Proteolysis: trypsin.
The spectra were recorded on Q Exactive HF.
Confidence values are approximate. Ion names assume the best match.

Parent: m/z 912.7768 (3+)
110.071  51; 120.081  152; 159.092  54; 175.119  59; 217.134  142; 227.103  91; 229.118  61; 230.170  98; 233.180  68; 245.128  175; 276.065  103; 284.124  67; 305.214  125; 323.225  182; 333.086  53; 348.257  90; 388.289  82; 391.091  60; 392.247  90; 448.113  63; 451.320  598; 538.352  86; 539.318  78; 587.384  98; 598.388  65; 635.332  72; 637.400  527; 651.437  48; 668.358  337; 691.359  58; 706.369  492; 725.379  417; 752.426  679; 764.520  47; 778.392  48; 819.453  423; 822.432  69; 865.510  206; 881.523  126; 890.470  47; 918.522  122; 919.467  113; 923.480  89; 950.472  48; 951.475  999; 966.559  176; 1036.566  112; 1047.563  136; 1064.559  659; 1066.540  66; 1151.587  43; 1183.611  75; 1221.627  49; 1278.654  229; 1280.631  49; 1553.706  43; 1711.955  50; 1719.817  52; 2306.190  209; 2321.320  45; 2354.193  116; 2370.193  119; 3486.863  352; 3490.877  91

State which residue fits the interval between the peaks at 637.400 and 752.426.
The spacing of 115.026 matches aspartate (D), whose residue mass is 115.027.

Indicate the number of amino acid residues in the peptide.
The peptide is 18 residues long.

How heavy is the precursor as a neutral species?
2735.309 Da, from (m/z − 1.00728) × 3.

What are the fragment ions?
y1 +K[+304.2071] (451.32); y2 +W (637.40); y3 +D (752.43); y4 +I (865.51); y5 +T (966.56); y7 +GC[+57.0215] (1183.61); b1 +[+304.2071]-S (392.25); b2 +F (539.32); b3 +E (668.36); b4 +G (725.38); b5 +P (822.43); b6 +E (951.48); b7 +I (1064.56); b9 +VD (1278.65); b11 +C[+57.0215]D (1553.71); y8-18 (1280.63); a6 (923.48); a7 (1036.57); int. PE (227.10); int. ID (229.12); int. DC[+57.0215] (276.07); int. EGP (284.12); int. C[+57.0215]DG (333.09); int. DC[+57.0215]D (391.09); int. DC[+57.0215]DG (448.11); Imm-F (120.08); Imm-W (159.09); intact tag (305.21)

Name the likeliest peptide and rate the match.
[+304.2071]-SFEGPEIVDC[+57.0215]DGC[+57.0215]TIDWK[+304.2071]
Probability correct: 99%
Competing matches: none in contention

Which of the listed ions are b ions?
b1, b2, b3, b4, b5, b6, b7, b9 and b11.

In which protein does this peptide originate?
Nucleosome assembly protein 1-like 4 (Nap1l4, Q5U2Z3), residues 238 to 255.

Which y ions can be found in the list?
y1, y2, y3, y4, y5 and y7.

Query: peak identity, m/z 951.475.
The annotation at m/z 951.475 is b6, which stands for the first 6 residues (SFEGPE), charge 1+.